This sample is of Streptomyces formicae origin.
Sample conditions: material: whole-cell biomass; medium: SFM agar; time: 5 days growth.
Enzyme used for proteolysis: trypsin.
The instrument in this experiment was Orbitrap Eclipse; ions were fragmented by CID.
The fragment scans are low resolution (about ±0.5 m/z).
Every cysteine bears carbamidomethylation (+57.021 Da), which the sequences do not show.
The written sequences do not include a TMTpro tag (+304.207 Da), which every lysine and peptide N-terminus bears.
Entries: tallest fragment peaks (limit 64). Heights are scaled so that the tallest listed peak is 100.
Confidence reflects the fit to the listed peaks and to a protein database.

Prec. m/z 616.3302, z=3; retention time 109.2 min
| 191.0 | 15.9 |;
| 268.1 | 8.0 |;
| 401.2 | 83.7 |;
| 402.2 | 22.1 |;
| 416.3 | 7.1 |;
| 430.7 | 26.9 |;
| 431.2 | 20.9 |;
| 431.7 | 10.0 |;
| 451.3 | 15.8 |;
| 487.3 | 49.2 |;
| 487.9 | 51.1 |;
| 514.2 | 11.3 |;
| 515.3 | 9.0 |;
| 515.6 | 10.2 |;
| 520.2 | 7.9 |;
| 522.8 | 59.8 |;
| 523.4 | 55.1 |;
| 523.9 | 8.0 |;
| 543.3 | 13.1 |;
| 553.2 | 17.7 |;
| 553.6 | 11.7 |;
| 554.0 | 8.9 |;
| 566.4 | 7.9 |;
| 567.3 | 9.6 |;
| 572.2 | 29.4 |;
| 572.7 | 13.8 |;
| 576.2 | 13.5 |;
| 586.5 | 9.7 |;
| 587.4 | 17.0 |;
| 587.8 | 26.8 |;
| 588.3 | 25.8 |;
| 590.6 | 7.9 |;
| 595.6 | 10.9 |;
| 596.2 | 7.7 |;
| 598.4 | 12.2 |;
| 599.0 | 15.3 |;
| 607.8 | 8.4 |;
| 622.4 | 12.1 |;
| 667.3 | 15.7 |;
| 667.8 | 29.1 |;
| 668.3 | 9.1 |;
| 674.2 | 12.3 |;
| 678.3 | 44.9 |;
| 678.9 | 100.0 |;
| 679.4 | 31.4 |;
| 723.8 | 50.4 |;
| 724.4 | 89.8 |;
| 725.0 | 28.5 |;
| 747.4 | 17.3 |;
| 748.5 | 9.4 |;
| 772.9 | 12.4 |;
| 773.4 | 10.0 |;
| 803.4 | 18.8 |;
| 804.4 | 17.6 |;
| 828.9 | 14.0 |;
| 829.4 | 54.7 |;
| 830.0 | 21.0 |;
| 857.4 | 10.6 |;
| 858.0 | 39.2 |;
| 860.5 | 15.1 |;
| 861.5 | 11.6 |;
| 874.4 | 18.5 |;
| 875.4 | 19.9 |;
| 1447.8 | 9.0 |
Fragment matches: 191.0 y2; 401.2 y4; 402.2 y4 iso1; 487.3 b6++; 514.2 y5; 522.8 b7++; 587.8 b8++; 667.8 b9++; 674.2 y6; 723.8 b10++; 747.4 b4; 748.5 b4 iso1; 772.9 b11++; 803.4 y7; 829.4 b12++; 858.0 b13++; 860.5 b5; 874.4 y8
Sequences that fit:
#1 DVVELLAECLPLGD, probable
Modified residues: only the fixed ones
Formula: C75[13C]7H136N16[15N]2O27S
Calculated monoisotopic mass: 1845.9719 Da
Protein: Dienelactone hydrolase family protein (KY5_2199c, A0A291Q6V8)
Protein positions: 231-244
Protein's organism: Streptomyces formicae
Precursor neutral mass: 1845.969 Da
Order not shown by the fragments: D1-E4